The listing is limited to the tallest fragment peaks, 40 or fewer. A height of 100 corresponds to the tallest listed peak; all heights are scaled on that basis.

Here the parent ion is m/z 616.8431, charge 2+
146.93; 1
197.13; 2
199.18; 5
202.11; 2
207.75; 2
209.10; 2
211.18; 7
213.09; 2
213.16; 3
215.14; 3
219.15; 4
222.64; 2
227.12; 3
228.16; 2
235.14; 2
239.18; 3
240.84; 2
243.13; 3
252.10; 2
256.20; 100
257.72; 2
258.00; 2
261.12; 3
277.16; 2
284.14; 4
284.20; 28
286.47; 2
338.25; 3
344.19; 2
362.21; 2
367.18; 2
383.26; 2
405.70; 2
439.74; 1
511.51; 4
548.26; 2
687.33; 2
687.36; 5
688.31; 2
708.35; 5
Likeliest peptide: no reliable match

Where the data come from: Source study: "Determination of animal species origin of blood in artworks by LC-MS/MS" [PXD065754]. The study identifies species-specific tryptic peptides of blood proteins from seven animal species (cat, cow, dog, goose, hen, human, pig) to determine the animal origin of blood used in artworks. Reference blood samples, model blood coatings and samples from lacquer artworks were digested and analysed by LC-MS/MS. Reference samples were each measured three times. Experimental condition: extract: tryptic peptide digest. Enzymatic digestion was performed using trypsin. Run on timsTOF HT.